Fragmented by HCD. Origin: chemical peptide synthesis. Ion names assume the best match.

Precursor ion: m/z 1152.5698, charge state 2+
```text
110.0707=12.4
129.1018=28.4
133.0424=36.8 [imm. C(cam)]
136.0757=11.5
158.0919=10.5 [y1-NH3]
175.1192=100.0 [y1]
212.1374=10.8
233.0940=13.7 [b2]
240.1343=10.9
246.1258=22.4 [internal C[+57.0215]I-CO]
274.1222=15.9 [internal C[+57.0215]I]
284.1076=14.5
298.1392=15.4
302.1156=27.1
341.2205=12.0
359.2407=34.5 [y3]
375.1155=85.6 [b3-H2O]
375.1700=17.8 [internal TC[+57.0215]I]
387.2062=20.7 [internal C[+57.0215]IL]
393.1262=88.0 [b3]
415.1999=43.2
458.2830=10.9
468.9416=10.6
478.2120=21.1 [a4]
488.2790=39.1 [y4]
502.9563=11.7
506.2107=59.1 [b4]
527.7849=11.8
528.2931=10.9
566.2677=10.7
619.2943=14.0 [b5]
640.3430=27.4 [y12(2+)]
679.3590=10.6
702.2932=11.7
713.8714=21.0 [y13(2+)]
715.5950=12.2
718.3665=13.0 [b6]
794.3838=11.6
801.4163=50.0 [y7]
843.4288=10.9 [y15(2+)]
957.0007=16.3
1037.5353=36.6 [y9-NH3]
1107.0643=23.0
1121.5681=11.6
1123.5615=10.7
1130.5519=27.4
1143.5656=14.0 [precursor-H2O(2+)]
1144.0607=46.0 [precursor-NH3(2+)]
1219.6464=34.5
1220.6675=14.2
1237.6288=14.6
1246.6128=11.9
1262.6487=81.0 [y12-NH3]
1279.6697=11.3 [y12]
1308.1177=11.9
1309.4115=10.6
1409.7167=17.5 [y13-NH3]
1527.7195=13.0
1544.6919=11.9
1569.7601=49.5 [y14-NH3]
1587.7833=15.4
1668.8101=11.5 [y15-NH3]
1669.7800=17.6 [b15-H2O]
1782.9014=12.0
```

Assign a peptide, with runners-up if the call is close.
MTC[+57.0215]ILVC[+57.0215]FPGAPRPSEEAIR
Est. probability: 99%

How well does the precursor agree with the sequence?
Since the calculated m/z is 1152.5685, the error works out to +1.1 ppm.

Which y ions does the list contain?
y1, y3, y4, y7, y12, y13 and y15.